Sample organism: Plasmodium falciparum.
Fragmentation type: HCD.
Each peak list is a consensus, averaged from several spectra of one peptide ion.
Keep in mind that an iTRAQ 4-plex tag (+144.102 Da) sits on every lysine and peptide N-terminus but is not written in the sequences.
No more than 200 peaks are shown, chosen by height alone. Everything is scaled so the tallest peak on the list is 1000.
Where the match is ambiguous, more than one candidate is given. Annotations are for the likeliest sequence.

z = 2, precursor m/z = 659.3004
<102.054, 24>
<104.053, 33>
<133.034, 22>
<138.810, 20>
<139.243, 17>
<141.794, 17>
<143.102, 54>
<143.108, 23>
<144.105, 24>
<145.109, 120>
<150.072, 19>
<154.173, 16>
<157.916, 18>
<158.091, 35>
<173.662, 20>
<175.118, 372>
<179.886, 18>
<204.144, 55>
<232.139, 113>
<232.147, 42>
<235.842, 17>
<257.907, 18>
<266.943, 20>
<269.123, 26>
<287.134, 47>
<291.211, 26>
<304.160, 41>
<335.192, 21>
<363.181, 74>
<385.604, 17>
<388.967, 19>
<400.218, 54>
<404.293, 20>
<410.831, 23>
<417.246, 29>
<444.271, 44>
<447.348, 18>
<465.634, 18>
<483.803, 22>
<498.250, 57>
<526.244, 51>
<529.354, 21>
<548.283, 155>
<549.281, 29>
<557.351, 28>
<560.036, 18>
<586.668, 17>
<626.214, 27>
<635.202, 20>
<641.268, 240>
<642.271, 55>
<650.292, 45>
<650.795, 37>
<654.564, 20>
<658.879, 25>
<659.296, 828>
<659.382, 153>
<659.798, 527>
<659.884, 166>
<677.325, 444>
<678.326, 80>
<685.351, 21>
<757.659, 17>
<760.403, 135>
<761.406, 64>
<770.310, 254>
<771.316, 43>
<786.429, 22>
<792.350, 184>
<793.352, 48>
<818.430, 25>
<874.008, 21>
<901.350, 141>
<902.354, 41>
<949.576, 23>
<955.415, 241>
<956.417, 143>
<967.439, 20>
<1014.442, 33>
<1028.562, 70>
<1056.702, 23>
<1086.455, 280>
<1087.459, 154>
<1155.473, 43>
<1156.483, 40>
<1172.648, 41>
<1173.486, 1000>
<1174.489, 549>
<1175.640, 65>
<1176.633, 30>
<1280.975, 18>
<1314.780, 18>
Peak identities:
102.05: imm(E)
104.05: imm(M)
145.11: cleaved tag
158.09: y1-17
175.12: y1
204.14: a1
232.14: b1
287.13: y2-17
304.16: y2
363.18: b2
400.22: y3-17
417.25: y3
498.25: a3
526.24: b3
548.28: y4
549.28: y4 M+1
641.27: b4
642.27: b4 M+1
650.29: parent-18^2
650.80: parent-18^2 M+1
659.30: parent^2
659.80: parent^2 M+1
677.33: y5
678.33: y5 M+1
770.31: b5
771.32: b5 M+1
792.35: y6
793.35: y6 M+1
901.35: b6
902.35: b6 M+1
955.42: y7
956.42: y7 M+1
1014.44: b7
1086.46: y8
1087.46: y8 M+1
Peptide matches:
* SMYDEMIER 99%
Molecular formula: C52[13C]3H88N13[15N]O19S2; Share of listed intensity explained: 60%; Bonds covered: 8 of 8; Residues the ladder does not order: none